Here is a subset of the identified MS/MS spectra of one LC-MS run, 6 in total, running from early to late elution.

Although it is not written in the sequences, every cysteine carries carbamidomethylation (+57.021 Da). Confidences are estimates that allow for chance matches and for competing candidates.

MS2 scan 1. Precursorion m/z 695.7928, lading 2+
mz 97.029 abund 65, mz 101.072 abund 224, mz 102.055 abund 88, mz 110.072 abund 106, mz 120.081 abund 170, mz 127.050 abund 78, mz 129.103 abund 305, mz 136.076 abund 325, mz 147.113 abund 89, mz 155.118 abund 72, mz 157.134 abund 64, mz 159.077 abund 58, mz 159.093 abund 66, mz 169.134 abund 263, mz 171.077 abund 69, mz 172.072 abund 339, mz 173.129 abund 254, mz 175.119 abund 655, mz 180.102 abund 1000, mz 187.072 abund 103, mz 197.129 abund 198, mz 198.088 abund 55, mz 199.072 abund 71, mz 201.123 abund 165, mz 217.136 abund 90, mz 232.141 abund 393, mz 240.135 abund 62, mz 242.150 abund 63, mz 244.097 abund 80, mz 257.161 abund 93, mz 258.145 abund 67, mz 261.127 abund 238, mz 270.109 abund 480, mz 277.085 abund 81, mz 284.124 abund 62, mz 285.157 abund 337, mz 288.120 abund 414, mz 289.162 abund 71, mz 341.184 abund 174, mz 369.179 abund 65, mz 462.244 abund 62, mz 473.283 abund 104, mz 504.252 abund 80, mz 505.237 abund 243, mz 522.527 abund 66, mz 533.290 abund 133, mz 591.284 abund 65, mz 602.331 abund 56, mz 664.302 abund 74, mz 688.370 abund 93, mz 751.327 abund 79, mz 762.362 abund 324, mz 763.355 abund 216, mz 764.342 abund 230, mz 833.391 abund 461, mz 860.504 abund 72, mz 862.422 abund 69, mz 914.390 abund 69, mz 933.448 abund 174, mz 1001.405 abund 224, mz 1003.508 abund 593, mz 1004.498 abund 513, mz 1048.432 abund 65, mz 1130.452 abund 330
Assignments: y1 +R (175.119); y3 +TW (462.244); y4 +E (591.284); y5 +C (751.327); y6 +Y (914.390); y7 +S (1001.405); y8 +E (1130.452); b2 +LM(ox) (261.127); b2-CH4SO (197.129); imm. E (102.055); imm. Y (136.076); imm. W (159.093)
ID: LM(ox)ESYCETWR, 99%
Molecular formula: C59H87N15O20S2 | Matched intensity: 20% | Taxon: Mus musculus

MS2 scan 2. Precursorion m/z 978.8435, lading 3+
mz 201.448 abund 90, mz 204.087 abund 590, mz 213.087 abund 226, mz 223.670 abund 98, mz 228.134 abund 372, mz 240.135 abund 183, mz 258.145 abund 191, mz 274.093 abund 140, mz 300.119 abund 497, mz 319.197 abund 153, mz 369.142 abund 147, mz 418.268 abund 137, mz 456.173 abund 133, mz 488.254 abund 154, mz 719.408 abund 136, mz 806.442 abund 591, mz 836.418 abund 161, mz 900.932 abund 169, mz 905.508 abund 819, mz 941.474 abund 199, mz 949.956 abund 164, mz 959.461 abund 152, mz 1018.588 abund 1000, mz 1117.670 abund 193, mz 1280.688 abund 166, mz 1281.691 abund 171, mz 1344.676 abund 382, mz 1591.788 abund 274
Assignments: y3 +ATK (319.197); y4 +V (418.268); y7 +GLM (719.408); y8 +S (806.442); y9 +V (905.508); y10 +I (1018.588); y11 +V (1117.670); b2 +EK (258.145); b12 (1344.676); b2-H2O (240.135); b12-CH4SO (1280.688); b17-NH3 2+ (900.932); b18-H2O 2+ (949.956); internal-PD (213.087); internal-IN (228.134); internal-SPD (300.119); b12-CH4SO isotope (1281.691)
ID: EKTGPM(ox)KEINLSPDSSSVIVSGLMVATK, 90%
Molecular formula: C125H216N32O44S2 | Matched intensity: 72% | Taxon: Mus musculus

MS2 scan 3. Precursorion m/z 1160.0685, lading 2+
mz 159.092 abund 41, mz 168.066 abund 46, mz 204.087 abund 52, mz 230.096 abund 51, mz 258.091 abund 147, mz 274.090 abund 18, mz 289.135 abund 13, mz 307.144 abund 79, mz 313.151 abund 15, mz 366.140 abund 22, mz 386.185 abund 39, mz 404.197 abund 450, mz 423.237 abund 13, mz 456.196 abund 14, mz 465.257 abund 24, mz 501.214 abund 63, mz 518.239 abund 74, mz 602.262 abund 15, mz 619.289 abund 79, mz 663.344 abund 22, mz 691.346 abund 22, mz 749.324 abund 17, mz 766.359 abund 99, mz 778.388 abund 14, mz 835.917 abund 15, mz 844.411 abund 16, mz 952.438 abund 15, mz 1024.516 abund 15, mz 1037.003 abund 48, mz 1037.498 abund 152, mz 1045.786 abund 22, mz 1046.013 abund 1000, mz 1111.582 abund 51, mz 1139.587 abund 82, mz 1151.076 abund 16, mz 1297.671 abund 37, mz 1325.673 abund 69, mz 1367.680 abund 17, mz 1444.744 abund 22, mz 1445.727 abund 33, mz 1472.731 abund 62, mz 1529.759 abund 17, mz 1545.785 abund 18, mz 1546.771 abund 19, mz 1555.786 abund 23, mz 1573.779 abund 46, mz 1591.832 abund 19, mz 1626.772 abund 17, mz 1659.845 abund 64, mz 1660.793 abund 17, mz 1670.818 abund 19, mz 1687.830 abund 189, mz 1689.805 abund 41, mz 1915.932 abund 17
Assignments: y2 +CK (307.144); y3 +P (404.197); y4 +N (518.239); y5 +T (619.289); y6 +F (766.359); y7 +W (952.438); y13 (1626.772); y17 2+ (1046.013); b16 (1915.932); y2-H2O (289.135); y3-H2O (386.185); y4-NH3 (501.214); y5-NH3 (602.262); y6-NH3 (749.324); y17-H2O 2+ (1037.003); y17-NH3 2+ (1037.498); precursor-H2O 2+ (1151.076); internal-PC-CO (230.096); internal-PC (258.091); internal-TNP (313.151); internal-PPNR (465.257); imm. W (159.092)
ID: LDPPNRPETSFLWFTNPCK, 90%
Molecular formula: C106H155N27O30S | Matched intensity: 68% | Taxon: Mus musculus

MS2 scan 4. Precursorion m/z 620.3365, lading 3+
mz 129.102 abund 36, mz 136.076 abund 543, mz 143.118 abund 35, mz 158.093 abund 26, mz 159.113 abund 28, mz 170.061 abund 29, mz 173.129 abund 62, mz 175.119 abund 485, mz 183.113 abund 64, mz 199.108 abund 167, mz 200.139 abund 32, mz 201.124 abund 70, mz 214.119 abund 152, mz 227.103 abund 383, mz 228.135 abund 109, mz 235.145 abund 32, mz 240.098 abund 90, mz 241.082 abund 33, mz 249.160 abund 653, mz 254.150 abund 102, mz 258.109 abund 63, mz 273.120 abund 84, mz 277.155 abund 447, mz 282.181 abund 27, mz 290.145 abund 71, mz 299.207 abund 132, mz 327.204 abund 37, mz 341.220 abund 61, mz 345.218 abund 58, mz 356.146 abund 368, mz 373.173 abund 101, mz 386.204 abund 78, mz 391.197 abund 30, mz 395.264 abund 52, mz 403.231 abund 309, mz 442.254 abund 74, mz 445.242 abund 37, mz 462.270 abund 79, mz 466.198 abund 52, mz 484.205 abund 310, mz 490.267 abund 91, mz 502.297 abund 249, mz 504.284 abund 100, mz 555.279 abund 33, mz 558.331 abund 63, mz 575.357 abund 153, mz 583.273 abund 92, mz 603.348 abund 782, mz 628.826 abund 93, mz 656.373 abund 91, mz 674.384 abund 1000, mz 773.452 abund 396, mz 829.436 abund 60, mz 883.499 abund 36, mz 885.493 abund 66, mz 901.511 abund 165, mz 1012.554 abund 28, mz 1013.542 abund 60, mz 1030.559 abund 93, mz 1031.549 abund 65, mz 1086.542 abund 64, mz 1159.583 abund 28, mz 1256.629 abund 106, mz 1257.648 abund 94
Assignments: y1 +R (175.119); y2 +D (290.145); y3 +L (403.231); y4 +V (502.297); y6 +AT (674.384); y7 +V (773.452); y8 +Q (901.511); y9 +E (1030.559); y10 +E (1159.583); y11 2+ +P (628.826); b2 +LY (277.155); b5 +VGG (490.267); b6 +L (603.348); b8 +PE (829.436); b10 +EQ (1086.542); y1-NH3 (158.093); y2-NH3 (273.120); y3-NH3 (386.204); y6-H2O (656.373); y8-H2O (883.499); y8-H2O 2+ (442.254); y9-H2O (1012.554); y9-NH3 (1013.542); a2 (249.160); a5 (462.270); a6 (575.357); internal-TV-CO (173.129); internal-TV-H2O (183.113); internal-PE-CO (199.108); internal-QV-CO (200.139); internal-TV (201.124); internal-VGG (214.119); internal-PE (227.103); internal-QV (228.135); internal-EQ-H2O (240.098); internal-EQ (258.109); internal-VGGL (327.204); internal-PEE (356.146); internal-PEEQ (484.205); internal-PEEQV (583.273); imm. Y (136.076)
ID: LYVGGLPEEQVATVLDR, 99%
Molecular formula: C83H135N21O27 | Matched intensity: 86% | Taxon: Mus musculus

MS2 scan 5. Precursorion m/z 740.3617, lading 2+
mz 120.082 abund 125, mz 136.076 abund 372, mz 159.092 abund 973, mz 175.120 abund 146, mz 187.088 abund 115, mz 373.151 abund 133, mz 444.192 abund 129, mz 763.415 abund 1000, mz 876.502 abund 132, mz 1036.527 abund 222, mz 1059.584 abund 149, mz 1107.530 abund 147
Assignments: y1 +R (175.120); y6 (763.415); y7 +I (876.502); y8 +C (1036.527); b3 +GEW (373.151); b4 +A (444.192); imm. Y (136.076); imm. W (159.092)
ID: GEWACIPYSQLR, 90%
Molecular formula: C66H98N18O19S | Matched intensity: 85% | Taxon: Mus musculus

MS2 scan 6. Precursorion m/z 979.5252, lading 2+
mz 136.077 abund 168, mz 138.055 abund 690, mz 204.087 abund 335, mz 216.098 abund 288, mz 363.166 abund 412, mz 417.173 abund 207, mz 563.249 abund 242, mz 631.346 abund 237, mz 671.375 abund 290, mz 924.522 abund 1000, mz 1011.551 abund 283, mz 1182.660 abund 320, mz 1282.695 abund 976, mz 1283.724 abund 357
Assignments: y5 (671.375); y8 +PGV (924.522); y9 +S (1011.551); y12 +TGL (1282.695); b2 +NT (216.098); b3 +F (363.166); b5 +AE (563.249); b4-NH3 (417.173); internal-PGVTYL (631.346); imm. Y (136.077)
ID: NTFAEITGLSPGVTYLFK, 90%
Molecular formula: C92H140N20O27 | Matched intensity: 71% | Taxon: Mus musculus

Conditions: Taxonomy: Mus musculus. EVs isolated from conditioned media of GAN-KP cells; proteins analysed by LC-MS/MS on a Q Exactive and searched against SwissProt Mus musculus. The sample: strain: GAN-KP gastric cancer cells; material: extracellular vesicles from conditioned medium. Digest: trypsin. Acquired on Q Exactive.